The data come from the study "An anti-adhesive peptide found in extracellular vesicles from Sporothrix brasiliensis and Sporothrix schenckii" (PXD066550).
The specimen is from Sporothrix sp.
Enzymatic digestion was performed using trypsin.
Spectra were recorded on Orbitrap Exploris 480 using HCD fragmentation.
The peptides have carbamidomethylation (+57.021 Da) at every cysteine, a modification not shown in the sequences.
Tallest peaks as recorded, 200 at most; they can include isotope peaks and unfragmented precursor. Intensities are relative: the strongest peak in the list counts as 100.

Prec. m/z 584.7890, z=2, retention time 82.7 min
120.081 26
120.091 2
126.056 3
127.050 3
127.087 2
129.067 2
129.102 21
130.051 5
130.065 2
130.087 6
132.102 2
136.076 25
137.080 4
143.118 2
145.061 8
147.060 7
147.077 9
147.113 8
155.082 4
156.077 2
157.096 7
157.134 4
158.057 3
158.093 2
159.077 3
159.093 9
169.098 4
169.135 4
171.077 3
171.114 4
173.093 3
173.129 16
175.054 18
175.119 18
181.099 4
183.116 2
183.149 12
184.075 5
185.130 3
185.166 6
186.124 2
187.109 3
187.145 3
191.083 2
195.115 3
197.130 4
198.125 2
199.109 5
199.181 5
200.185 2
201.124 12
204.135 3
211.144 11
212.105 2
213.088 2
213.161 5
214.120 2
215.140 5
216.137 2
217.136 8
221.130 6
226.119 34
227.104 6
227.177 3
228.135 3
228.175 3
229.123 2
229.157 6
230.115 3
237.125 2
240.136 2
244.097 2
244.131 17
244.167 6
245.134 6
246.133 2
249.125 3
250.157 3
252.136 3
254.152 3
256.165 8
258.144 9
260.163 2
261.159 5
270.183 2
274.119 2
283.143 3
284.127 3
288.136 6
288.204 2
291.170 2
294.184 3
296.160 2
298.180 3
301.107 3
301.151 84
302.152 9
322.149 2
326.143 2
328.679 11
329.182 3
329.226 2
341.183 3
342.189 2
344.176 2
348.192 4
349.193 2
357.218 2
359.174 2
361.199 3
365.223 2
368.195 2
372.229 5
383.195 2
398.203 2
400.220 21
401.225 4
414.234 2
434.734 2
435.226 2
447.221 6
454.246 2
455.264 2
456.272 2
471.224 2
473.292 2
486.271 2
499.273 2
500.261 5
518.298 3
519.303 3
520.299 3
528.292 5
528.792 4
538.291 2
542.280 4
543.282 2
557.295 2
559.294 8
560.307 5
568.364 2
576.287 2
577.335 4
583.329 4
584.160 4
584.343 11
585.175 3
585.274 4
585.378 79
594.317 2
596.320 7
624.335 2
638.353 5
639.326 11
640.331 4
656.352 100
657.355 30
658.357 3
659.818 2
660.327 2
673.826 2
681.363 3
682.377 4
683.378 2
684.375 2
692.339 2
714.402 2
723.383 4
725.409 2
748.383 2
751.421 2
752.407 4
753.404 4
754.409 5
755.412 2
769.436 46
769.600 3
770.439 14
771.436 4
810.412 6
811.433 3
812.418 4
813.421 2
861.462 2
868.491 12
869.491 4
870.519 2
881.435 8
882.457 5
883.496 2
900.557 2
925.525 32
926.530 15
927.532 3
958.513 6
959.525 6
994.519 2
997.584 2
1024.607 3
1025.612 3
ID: [+43.0058]-MIASYIGENK - tentative, 40%
Fragment annotation:
m/z 129.102: y1-H2O
m/z 130.087: y1-NH3
m/z 136.076: Imm-Y
m/z 137.080: Imm-Y 13C
m/z 147.060: a1
m/z 147.113: y1
m/z 175.054: b1
m/z 244.131: y2-NH3
m/z 245.134: y2-NH3 13C
m/z 261.159: y2
m/z 288.136: b2
m/z 359.174: b3
m/z 447.221: y4
m/z 560.307: y5
m/z 723.383: y6
m/z 810.412: y7
m/z 881.435: y8
m/z 994.519: y9